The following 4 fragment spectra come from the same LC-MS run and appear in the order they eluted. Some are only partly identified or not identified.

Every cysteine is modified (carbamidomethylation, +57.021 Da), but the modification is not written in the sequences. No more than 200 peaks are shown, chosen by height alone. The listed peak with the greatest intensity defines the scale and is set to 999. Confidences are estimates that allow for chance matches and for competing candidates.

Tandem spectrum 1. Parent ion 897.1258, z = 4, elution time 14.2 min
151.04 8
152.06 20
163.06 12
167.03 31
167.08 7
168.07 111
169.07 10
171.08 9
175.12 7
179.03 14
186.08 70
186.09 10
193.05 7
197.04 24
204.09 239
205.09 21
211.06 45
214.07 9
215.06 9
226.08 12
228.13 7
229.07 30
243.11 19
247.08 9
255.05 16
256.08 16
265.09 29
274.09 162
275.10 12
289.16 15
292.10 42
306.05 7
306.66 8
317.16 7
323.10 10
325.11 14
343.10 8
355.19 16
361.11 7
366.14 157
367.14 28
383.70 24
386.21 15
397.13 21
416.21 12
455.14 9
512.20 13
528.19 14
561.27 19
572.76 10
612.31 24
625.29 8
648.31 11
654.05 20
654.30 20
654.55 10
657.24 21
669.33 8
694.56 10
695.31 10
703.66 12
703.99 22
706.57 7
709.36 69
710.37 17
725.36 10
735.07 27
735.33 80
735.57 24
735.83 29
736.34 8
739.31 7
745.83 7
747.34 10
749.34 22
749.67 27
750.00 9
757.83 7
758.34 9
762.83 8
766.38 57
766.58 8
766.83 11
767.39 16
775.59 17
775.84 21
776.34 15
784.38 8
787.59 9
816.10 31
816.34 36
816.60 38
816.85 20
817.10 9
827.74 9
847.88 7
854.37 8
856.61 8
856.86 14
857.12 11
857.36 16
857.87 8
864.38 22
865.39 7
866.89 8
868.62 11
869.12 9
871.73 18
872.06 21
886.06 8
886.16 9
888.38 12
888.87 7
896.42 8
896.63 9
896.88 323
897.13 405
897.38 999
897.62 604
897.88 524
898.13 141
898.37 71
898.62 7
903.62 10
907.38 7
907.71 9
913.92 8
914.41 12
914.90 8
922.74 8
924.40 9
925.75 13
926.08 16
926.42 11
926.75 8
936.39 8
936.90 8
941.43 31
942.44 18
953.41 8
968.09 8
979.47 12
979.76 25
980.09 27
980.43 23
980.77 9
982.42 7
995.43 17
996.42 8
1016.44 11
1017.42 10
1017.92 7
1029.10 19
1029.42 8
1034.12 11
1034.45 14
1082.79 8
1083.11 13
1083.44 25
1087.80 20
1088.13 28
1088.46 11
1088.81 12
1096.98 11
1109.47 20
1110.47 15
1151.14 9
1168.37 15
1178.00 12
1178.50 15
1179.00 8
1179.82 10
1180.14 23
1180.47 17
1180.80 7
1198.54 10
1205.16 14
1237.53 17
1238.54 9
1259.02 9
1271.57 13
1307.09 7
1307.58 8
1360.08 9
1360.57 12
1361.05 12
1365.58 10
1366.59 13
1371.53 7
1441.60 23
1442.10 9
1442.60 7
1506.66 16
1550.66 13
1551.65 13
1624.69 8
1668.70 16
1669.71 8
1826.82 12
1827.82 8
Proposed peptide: unassigned

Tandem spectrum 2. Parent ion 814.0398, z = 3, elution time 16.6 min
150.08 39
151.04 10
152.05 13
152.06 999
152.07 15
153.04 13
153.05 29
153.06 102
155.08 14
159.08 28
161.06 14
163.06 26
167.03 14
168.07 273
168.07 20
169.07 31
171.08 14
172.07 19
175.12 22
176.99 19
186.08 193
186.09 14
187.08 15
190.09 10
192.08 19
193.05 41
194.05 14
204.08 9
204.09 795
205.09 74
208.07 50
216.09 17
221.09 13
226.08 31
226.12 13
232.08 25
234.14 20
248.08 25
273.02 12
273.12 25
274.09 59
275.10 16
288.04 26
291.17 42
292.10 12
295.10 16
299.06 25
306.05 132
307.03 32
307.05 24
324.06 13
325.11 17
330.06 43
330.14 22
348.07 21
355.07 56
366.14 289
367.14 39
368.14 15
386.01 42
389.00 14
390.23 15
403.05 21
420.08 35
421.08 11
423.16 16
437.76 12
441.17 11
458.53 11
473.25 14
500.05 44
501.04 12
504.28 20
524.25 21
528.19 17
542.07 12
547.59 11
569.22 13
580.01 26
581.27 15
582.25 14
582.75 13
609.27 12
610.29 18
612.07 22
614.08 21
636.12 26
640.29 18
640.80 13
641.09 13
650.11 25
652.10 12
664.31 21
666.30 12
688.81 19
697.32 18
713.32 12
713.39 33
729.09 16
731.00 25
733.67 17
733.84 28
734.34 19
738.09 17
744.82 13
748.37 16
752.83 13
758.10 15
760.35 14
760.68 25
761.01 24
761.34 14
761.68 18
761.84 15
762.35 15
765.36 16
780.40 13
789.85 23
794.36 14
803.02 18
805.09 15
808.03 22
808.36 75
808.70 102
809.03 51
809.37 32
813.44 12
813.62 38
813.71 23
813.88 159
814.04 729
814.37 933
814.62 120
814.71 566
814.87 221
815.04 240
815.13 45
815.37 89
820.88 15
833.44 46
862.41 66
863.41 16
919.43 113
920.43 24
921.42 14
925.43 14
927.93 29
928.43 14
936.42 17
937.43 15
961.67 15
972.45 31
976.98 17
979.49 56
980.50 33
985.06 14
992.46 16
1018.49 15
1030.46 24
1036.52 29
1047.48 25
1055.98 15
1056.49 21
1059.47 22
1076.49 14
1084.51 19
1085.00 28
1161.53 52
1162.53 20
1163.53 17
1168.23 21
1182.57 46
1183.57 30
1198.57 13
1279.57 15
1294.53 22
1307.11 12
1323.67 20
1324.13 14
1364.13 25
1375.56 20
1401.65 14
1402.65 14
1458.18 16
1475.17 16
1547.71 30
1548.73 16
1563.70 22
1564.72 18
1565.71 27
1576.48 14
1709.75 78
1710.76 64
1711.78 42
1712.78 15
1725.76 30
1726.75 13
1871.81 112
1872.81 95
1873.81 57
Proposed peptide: TGNGGAQSQHQNVNQGPTCNVGSK [highly likely, 90%]
Intensity explained: 35%
Fragment ions:
159.08	b2+
234.14	y2+
273.12	b3+
291.17	y3+
330.14	b4+
390.23	y4+
441.17	b6-NH3+
504.28	y5+
524.25	y10++
569.22	b7-NH3+
581.27	y11++
582.25	b12-NH3++
582.75	b12-NH3++ isotope
640.29	b13++
640.80	b13++ isotope
664.31	y6+
688.81	b14-NH3++
697.32	b14++
752.83	b15-NH3++
765.36	y7+
789.85	b16++
808.03	parent-H2O+++
808.36	parent-NH3+++
808.70	parent-NH3+++ isotope
809.03	parent-NH3+++ 2nd isotope
809.37	parent-NH3+++ 3rd isotope
814.04	parent+++
814.37	parent+++ isotope
814.71	parent+++ 2nd isotope
815.04	parent+++ 3rd isotope
862.41	y8+
863.41	y8+ isotope
919.43	y9+
920.43	y9+ isotope
921.42	y9+ 2nd isotope
927.93	y17++
928.43	y17++ isotope
1030.46	y10-NH3+
1047.48	y10+
1055.98	y20++
1056.49	y20++ isotope
1084.51	y21++
1085.00	y21++ isotope
1161.53	y11+
1162.53	y11+ isotope
1163.53	y11+ 2nd isotope
1279.57	b13+

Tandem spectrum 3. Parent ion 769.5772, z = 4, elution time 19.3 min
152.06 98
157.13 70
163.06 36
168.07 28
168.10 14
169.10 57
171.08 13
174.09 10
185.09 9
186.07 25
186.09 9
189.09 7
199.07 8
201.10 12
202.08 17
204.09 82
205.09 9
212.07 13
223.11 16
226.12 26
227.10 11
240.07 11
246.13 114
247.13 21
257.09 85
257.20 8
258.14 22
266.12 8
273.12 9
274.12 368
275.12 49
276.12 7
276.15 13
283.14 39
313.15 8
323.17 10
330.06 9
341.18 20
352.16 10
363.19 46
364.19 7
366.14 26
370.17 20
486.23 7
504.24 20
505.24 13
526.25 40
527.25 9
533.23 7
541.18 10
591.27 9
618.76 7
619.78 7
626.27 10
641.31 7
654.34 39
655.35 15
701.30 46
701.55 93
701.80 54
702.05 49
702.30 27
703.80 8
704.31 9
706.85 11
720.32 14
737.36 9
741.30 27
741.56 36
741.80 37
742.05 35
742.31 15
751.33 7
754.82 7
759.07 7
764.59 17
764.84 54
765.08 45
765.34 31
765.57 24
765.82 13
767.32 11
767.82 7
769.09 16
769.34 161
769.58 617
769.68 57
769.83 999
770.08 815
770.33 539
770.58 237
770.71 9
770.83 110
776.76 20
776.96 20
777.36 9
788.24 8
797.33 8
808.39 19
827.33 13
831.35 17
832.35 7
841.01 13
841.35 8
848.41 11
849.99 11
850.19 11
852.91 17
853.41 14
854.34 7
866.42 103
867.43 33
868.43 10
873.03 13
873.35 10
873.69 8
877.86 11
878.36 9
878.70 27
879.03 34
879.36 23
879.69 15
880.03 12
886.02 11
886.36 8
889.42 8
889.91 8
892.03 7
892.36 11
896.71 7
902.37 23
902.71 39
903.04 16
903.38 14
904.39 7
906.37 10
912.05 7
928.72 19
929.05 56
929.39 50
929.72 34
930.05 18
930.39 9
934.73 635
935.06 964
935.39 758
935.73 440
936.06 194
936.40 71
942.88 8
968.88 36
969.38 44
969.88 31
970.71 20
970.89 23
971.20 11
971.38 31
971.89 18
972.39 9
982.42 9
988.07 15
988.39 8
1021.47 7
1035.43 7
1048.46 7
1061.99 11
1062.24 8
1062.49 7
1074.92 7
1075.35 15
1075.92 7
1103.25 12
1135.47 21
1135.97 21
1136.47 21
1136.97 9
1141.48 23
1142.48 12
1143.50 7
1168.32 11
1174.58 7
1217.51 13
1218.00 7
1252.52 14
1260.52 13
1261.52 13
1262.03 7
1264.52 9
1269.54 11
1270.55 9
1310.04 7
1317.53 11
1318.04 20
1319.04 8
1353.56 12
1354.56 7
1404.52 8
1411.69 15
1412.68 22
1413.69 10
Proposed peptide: LCPANSYSNKGETSCHQCDPDKYSEK [almost certain, 99%]
Intensity explained: 73%
Fragment ions:
169.10	internal PA
171.08	internal TS-H2O
174.09	internal NS-CO
186.09	internal AN
189.09	internal TS
202.08	internal NS
246.13	a2+
247.13	a2+ isotope
258.14	y2-H2O+
266.12	internal HQ
273.12	internal ANS
274.12	b2+
275.12	b2+ isotope
276.15	y2+
283.14	internal PAN
341.18	internal PDK
363.19	y3+
364.19	y3+ isotope
370.17	internal PANS
504.24	internal PDKY
505.24	internal PDKY isotope
526.25	y4+
527.25	y4+ isotope
533.23	internal PANSY
541.18	internal HQCD
591.27	internal PDKYS
654.34	y5+
655.35	y5+ isotope
701.30	y24++++
701.55	y24++++ isotope
701.80	y24++++ 2nd isotope
702.05	y24++++ 3rd isotope
703.80	y11++
704.31	y11++ isotope
720.32	internal PDKYSE
741.30	y25++++
741.56	y25++++ isotope
741.80	y25++++ 2nd isotope
742.05	y25++++ 3rd isotope
769.58	parent++++
769.83	parent++++ isotope
770.08	parent++++ 2nd isotope
770.33	parent++++ 3rd isotope
827.33	y13++
848.41	y7-H2O+
866.42	y7+
867.43	y7+ isotope
868.43	y7+ 2nd isotope
877.86	y14++
878.36	y14++ isotope
878.70	y22+++
879.03	y22+++ isotope
879.36	y22+++ 2nd isotope
879.69	y22+++ 3rd isotope
902.37	y23+++
902.71	y23+++ isotope
903.04	y23+++ 2nd isotope
903.38	y23+++ 3rd isotope
934.73	y24+++
935.06	y24+++ isotope
935.39	y24+++ 2nd isotope
935.73	y24+++ 3rd isotope
988.07	y25+++
1135.47	y19++
1135.97	y19++ isotope
1136.47	y19++ 2nd isotope
1136.97	y19++ 3rd isotope
1141.48	y9+
1142.48	y9+ isotope
1252.52	y10-NH3+
1260.52	y21++
1269.54	y10+
1270.55	y10+ isotope

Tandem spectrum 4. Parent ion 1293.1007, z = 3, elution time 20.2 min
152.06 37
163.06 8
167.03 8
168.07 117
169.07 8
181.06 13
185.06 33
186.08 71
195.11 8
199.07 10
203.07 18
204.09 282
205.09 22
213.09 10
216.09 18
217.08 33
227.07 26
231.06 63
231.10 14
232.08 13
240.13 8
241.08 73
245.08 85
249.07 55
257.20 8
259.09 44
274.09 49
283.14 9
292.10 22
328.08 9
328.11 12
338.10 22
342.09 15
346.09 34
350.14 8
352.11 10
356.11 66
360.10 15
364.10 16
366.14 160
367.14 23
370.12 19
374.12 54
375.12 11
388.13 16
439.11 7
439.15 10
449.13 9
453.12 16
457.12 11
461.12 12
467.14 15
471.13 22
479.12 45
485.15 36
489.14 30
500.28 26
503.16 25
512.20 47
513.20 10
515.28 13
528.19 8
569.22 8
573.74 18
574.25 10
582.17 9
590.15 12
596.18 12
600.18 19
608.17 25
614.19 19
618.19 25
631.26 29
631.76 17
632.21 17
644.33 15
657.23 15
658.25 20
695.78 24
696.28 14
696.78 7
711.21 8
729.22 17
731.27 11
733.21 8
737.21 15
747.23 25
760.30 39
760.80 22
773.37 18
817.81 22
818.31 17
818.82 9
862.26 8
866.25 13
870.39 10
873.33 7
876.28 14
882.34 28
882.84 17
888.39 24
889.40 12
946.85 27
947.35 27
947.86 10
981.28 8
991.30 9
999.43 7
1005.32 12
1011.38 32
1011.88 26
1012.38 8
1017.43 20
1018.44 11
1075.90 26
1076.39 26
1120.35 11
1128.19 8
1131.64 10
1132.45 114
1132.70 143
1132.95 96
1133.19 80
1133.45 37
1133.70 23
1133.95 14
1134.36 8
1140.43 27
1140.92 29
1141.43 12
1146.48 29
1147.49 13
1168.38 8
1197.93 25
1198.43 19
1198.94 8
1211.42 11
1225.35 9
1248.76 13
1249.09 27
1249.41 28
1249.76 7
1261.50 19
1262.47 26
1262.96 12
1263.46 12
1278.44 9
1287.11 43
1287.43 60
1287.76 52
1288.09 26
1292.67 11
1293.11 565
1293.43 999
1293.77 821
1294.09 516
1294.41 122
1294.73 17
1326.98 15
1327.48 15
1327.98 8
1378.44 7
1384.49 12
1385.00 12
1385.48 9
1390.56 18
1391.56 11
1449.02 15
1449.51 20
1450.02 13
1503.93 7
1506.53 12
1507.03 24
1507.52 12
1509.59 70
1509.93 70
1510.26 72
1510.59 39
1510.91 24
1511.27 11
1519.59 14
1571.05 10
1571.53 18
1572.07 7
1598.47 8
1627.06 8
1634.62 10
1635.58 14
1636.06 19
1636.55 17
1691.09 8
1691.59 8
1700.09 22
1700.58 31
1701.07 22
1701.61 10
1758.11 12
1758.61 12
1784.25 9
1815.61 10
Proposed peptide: no confident match

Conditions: Tissue samples come in paired C and N pieces from nine donors (G2–G10), possibly cancer and adjacent normal tissue. Plasma and RB samples were processed in triplicate with additional pretreatment variants (SMSC, RPR). Peptides were generated by digestion with trypsin. MS/MS fragmentation: HCD.